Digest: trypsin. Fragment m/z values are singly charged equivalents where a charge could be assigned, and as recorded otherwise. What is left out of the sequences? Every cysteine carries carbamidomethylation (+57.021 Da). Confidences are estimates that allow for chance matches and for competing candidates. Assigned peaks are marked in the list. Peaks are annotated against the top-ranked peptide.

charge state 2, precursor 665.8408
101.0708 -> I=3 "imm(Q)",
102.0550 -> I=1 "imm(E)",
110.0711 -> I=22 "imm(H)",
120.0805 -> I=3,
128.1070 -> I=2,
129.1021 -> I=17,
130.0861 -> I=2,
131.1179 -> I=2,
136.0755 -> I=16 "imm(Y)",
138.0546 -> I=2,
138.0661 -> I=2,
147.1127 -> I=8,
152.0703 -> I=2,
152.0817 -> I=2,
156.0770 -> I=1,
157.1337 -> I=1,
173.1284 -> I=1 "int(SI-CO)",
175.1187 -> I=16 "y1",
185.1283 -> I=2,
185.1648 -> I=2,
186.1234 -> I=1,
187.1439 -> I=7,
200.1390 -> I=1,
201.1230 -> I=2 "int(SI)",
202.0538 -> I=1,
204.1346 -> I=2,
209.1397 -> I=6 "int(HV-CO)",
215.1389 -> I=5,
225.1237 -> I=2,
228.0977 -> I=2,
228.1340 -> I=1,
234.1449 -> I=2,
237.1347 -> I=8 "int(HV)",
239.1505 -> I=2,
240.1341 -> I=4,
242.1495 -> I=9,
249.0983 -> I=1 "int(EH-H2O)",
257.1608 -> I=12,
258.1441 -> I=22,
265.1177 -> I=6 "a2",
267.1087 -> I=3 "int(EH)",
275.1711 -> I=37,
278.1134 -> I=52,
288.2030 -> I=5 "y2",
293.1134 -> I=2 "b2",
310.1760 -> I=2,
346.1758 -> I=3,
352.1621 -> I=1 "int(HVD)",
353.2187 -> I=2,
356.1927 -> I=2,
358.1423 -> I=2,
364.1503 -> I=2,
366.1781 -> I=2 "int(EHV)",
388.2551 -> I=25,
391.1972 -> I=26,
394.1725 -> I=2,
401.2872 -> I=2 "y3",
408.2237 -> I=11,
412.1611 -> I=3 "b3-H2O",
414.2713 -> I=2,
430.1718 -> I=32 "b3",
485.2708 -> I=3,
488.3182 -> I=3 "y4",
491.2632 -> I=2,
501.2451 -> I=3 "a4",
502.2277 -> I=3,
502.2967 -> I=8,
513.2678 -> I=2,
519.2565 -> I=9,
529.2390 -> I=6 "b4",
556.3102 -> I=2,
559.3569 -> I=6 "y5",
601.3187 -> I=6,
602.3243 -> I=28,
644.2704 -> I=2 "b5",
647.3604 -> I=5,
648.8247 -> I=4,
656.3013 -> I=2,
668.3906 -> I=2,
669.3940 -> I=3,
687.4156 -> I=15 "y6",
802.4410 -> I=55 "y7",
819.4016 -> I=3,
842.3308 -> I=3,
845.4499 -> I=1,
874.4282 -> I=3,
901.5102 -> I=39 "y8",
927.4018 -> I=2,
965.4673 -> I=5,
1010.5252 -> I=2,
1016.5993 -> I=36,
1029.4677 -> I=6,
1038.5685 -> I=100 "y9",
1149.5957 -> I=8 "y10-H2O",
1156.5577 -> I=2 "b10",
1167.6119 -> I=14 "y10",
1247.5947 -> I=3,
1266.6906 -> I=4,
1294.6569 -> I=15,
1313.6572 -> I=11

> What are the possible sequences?
YEHVDQASIIR [secure]

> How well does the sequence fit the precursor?
Theoretical m/z 665.8411; mass error -0.5 ppm.

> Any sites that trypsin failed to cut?
Count: 0.

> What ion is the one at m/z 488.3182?
The signal at m/z 488.3182 corresponds to y4, namely the last 4 residues (SIIR), charge 1+.

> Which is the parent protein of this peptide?
Cell division cycle and apoptosis regulator protein 1 (LOC104220793, A0A1U7VYJ3, Nicotiana sylvestris), residues 205 to 215 (not unique: other genes encoding it, 2).